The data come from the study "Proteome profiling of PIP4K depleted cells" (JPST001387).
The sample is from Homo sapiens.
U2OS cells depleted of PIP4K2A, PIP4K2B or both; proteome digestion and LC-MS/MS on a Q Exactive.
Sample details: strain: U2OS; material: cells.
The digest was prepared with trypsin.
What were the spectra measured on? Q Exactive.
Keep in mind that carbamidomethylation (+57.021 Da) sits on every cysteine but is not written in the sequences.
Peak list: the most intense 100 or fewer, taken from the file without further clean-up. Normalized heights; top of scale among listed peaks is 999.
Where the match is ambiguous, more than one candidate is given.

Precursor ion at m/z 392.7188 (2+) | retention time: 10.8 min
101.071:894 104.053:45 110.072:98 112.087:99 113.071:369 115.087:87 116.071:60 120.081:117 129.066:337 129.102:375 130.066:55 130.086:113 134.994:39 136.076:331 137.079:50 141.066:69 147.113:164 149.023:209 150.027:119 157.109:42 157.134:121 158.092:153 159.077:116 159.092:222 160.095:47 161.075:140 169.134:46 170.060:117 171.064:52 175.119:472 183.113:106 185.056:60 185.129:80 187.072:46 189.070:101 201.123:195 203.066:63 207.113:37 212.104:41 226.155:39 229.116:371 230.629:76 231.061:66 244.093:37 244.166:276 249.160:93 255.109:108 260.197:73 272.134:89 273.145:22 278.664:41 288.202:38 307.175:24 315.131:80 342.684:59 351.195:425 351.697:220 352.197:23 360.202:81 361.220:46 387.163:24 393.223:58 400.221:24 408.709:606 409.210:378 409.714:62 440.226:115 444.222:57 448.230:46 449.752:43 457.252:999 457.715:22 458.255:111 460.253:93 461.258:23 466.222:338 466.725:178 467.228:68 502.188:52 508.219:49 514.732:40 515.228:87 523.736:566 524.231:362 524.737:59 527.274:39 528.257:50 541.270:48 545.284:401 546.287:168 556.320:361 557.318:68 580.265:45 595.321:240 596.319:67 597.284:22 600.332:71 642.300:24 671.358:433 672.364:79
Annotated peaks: 175.119 y1 +R; 360.202 y3 +AN; 457.252 y4 +P; 556.320 y5 +V; 278.664 y5(2+); 229.116 b2 +ID; 157.109 y1-H2O; 158.092 y1-NH3; 272.134 y2-NH3; 440.226 y4-NH3; 201.123 a2; 112.087 immonium R-NH3; 458.255 y4 13C
Proposed sequence: IDVPANR, probability 0.99
PTMs: none; Matched intensity: 21%; Cleavages seen: 4 of 6; Source protein: Phenylalanine--tRNA ligase beta subunit (FARSB, Q9NSD9); Location: 65-71; Taxon: Homo sapiens; Stretches of unproven order: I1-D2, A5-N6